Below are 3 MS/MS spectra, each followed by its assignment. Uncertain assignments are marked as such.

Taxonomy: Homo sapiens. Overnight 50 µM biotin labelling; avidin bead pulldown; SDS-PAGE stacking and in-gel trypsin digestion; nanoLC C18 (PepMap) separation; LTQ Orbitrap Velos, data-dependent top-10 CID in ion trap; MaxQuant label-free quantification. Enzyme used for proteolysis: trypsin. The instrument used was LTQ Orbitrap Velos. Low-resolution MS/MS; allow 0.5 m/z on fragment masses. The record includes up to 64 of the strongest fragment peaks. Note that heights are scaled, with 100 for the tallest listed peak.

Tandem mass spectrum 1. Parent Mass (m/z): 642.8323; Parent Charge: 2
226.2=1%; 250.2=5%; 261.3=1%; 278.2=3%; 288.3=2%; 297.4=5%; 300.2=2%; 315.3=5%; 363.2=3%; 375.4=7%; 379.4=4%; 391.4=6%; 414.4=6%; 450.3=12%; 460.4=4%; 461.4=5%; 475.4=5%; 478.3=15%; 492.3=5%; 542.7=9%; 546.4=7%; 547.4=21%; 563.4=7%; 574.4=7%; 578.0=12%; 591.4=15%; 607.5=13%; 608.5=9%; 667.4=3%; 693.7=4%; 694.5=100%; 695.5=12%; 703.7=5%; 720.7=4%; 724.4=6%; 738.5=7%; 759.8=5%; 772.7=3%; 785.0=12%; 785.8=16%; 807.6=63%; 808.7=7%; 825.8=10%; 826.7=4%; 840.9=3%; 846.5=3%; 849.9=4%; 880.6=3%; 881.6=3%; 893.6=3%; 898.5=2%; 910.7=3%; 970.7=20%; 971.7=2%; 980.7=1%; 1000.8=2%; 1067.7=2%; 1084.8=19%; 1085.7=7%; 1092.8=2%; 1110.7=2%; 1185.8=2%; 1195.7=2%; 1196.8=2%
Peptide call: VTNYIFD(cam)SLR 90%
Chemical formula: C58H89N15O18
Marked peaks: 288.3 [y2], 375.4 [y3], 547.4 [y4], 694.5 [y5], 807.6 [y6], 970.7 [y7], 1084.8 [y8], 1185.8 [y9], 315.3 [b3], 478.3 [b4], 591.4 [b5], 738.5 [b6], 910.7 [b7], 1110.7 [b9], 297.4 [b3-18], 460.4 [b4-18], 461.4 [b4-17], 574.4 [b5-17], 893.6 [b7-17], 450.3 [a4], 563.4 [a5], 695.5 [y5+i], 808.7 [y6+i], 971.7 [y7+i], 1085.7 [y8+i]

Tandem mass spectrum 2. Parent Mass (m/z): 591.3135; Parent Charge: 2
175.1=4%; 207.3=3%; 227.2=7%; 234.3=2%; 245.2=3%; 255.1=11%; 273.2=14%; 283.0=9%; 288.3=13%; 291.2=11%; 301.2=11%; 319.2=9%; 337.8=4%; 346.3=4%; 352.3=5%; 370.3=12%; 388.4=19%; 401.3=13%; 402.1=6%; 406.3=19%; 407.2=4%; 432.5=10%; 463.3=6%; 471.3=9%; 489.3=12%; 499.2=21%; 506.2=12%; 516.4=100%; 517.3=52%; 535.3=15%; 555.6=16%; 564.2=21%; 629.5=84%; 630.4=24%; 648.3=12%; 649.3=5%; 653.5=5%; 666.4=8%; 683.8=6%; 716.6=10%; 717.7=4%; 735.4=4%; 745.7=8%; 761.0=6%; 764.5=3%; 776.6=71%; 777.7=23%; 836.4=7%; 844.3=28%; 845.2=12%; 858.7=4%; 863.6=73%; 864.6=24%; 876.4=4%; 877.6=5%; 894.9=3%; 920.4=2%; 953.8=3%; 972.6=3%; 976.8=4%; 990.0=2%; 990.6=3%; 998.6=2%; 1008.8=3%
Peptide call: (ac)-EFSFLDILR 80%
Marked peaks: 175.1 [y1], 288.3 [y2], 401.3 [y3], 516.4 [y4], 629.5 [y5], 776.6 [y6], 863.6 [y7], 432.5 [y7^2], 506.2 [y8^2], 319.2 [b2], 406.3 [b3], 666.4 [b5], 301.2 [b2-18], 535.3 [b4-18], 648.3 [b5-18], 876.4 [b7-18], 291.2 [a2], 407.2 [b3+i], 630.4 [y5+i], 649.3 [b5-18+i], 777.7 [y6+i], 864.6 [y7+i]

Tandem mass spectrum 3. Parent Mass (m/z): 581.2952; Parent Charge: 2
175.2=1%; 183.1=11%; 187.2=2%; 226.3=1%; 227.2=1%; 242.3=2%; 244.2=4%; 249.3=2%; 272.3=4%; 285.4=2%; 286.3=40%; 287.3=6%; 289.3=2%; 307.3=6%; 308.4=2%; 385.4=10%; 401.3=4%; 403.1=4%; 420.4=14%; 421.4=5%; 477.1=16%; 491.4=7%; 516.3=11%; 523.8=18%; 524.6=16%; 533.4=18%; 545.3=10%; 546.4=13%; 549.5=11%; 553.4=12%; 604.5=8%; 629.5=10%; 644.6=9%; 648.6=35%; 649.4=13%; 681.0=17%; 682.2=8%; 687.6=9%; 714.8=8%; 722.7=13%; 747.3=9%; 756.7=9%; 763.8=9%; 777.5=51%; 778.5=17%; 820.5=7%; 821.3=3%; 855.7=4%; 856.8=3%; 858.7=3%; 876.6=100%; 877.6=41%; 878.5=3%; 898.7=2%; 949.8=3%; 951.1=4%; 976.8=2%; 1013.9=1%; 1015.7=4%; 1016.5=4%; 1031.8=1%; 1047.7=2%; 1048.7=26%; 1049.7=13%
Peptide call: ID(cam)VEDILC(cam)K 85%
Chemical formula: C49H84N12O18S
Marked peaks: 307.3 [y2], 420.4 [y3], 533.4 [y4], 648.6 [y5], 777.5 [y6], 876.6 [y7], 1048.7 [y8], 286.3 [b2], 385.4 [b3], 629.5 [b5], 855.7 [b7], 1015.7 [b8], 289.3 [y2-18], 858.7 [y7-18], 421.4 [y3+i], 649.4 [y5+i], 778.5 [y6+i], 856.8 [b7+i], 877.6 [y7+i], 1049.7 [y8+i]